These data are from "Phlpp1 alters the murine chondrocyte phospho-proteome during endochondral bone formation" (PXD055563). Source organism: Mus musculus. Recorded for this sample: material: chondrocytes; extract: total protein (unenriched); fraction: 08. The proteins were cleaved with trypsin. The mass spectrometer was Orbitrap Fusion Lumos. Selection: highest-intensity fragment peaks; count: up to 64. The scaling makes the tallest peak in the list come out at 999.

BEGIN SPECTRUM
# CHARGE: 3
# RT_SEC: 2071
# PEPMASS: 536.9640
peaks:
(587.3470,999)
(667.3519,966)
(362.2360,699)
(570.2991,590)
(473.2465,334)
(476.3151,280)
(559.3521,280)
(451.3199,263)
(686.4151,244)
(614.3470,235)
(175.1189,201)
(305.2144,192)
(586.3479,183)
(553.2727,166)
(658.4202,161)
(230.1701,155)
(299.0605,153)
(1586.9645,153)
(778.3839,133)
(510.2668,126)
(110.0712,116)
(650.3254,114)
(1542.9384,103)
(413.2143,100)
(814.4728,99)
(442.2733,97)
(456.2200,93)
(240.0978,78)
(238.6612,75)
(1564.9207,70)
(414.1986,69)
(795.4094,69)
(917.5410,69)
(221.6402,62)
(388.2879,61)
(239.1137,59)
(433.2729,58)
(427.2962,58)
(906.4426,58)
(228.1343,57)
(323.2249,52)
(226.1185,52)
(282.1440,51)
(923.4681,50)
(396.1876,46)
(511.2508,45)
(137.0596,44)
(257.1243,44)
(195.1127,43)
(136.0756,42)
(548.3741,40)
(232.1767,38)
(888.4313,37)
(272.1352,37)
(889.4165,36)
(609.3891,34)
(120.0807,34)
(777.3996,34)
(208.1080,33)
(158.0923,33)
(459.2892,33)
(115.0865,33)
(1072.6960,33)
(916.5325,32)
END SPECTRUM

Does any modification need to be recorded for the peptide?
Yes, a TMTpro tag on the N-terminus.

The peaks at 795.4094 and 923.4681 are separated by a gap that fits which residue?
The separation is 128.0587, consistent with glutamine (Q) at residue mass 128.0586.

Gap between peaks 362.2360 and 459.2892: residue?
A residue mass of 97.0528, that of proline (P), matches the observed gap of 97.0532.

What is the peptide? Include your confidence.
* (+304.21)-GPQVQQPPPSNR (99%)

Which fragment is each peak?
158.0923 = y1-NH3+ | 175.1189 = y1+ | 195.1127 = int. PP | 226.1185 = int. PQ | 228.1343 = int. QV | 257.1243 = int. QQ | 272.1352 = y2-NH3+ | 282.1440 = int. PPS | 305.2144 = cleaved tag | 362.2360 = b1+ | 396.1876 = int. PPSN | 456.2200 = y4-NH3+ | 459.2892 = b2+ | 473.2465 = y4+ | 553.2727 = y5-NH3+ | 559.3521 = a3+ | 570.2991 = y5+ | 587.3470 = b3+ | 650.3254 = y6-NH3+ | 658.4202 = a4+ | 667.3519 = y6+ | 686.4151 = b4+ | 777.3996 = y7-H2O+ | 778.3839 = y7-NH3+ | 795.4094 = y7+ | 814.4728 = b5+ | 906.4426 = y8-NH3+ | 923.4681 = y8+

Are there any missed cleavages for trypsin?
Zero.

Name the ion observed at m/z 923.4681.
Assignment for m/z 923.4681: y8+, i.e. the last 8 residues (QQPPPSNR), charge 1+.

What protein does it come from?
Protein transport protein Sec23A (Sec23a, Q01405), residues 217 to 228.